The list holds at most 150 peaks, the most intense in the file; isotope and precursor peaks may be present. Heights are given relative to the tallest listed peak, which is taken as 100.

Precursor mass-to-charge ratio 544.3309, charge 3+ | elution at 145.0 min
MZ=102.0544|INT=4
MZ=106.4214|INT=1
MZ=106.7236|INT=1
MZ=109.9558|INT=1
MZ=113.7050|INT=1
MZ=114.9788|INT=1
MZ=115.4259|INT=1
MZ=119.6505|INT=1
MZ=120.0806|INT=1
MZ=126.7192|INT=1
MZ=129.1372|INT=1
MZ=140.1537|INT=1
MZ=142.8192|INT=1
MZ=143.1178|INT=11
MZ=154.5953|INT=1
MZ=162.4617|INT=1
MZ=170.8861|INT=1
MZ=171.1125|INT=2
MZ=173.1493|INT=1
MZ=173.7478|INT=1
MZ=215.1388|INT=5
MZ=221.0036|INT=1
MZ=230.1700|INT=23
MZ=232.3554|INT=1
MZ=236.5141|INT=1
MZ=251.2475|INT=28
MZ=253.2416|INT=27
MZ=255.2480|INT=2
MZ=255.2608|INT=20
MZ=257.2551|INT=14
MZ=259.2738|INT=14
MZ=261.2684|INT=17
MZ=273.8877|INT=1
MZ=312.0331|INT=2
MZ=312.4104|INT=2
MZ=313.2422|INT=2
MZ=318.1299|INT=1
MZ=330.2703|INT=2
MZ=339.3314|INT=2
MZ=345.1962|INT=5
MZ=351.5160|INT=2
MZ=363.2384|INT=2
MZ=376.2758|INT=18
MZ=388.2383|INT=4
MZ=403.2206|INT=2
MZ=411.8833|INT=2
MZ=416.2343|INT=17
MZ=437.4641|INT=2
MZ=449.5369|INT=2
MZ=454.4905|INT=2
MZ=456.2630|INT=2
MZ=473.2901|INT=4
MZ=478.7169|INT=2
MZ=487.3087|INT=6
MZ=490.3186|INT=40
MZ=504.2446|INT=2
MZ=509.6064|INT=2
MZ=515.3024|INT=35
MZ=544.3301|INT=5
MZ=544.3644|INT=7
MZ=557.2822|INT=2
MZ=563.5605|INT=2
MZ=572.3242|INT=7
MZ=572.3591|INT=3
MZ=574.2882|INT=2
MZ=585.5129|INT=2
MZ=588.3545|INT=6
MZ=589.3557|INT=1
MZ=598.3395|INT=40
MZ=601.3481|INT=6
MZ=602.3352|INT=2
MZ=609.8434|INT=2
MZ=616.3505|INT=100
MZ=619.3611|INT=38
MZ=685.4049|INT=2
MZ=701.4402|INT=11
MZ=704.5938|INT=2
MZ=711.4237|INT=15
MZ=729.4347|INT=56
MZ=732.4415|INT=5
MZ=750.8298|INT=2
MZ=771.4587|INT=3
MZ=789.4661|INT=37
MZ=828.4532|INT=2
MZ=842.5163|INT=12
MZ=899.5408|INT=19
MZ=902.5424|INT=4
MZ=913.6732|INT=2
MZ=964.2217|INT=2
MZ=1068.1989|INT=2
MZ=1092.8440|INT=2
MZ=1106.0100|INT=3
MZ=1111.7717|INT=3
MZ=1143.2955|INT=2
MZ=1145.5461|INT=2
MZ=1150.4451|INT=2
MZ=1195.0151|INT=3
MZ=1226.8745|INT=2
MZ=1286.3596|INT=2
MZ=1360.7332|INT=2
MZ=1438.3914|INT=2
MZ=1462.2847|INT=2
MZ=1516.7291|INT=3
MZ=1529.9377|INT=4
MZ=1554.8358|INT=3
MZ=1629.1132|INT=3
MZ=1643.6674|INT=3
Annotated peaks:
- y1, 376.2758
- y2, 490.3186
- y3, 619.3611
- y4, 732.4415
- y5, 789.4661
- y6, 902.5424
- b1, 345.1962
- b2, 416.2343
- b3, 515.3024
- b4, 616.3505
- b5, 729.4347
- b6, 842.5163
- b7, 899.5408
- y2-NH3, 473.2901
- y3-H2O, 601.3481
- y3-NH3, 602.3352
- y5-H2O, 771.4587
- b4-H2O, 598.3395
- b5-H2O, 711.4237
- a2, 388.2383
- a3, 487.3087
- a4, 588.3545
- a5, 701.4402
- parent+++, 544.3301
- internal AV-CO, 143.1178
- internal AV, 171.1125
- internal TI, 215.1388
- imm. E, 102.0544
- cleaved tag, 230.1700
- tag reporter, 129.1372
- a4 13C, 589.3557
ID: [TMT6plex]-DAVTIIGLENK[TMT6plex]
Conf.: near certain, 99%
Calculated mass: 1629.9707 Da | Precursor error: +0.1 ppm | Protein's organism: Mytilus galloprovincialis | Observed mass: 1629.971 Da | Residues the ladder does not order: none

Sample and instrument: Sampled organism(s): Mytilus galloprovincialis. Experimental condition: run type: fraction series; material: gills; mixed conditions: control, solvent control (acetone) and TDCPP 10 µg/L at 7 and 28 days; extract: high pH reversed-phase peptide fraction; fraction: fraction 4. Cleaved with trypsin. Data were collected on LTQ Orbitrap Elite.